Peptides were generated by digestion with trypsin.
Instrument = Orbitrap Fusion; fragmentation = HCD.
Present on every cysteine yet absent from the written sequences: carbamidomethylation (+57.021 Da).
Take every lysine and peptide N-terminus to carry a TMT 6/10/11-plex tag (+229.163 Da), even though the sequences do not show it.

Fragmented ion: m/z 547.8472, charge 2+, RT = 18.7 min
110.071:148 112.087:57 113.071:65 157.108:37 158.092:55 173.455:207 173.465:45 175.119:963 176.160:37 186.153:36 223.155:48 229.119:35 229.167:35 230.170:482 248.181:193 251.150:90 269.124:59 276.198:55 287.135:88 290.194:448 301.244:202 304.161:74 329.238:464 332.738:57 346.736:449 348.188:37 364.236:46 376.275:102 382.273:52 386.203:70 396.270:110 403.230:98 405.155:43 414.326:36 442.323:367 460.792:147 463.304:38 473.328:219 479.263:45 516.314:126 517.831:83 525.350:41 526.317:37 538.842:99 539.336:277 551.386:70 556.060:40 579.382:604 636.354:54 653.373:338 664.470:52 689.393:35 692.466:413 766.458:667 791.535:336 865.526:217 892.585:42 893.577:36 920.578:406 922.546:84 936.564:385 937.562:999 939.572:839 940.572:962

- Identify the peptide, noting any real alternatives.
  VIHLVER
Confidence: confident
Close rivals: n/a

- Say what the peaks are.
  imm(H): 110.071
imm(R-NH3): 112.087
y_1-H2O: 157.108
y_1-NH3: 158.092
y_1: 175.119
int IH-CO: 223.155
int VE: 229.119
intact tag: 230.170
int IH: 251.150
y_2-NH3: 287.135
a_1: 301.244
y_2: 304.161
b_1: 329.238
b_4++: 346.736
int IHL: 364.236
y_3-NH3: 386.203
b_5++: 396.270
y_3: 403.230
a_2: 414.326
b_2: 442.323
b_6++: 460.792
int IHLV: 463.304
int HLVE: 479.263
y_4: 516.314
precursor-H2O++: 538.842
precursor-NH3++: 539.336
a_3: 551.386
b_3: 579.382
y_5: 653.373
a_4: 664.470
b_4: 692.466
y_6: 766.458
b_5: 791.535
a_6: 892.585
b_6: 920.578

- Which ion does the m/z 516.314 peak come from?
  The peak at m/z 516.314 comes from y_4, that is, the last 4 residues (LVER), charge 1+.

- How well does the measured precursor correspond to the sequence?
  Theoretical m/z 547.8478; mass error -1.1 ppm.

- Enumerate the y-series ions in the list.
  y1, y2, y3, y4, y5 and y6.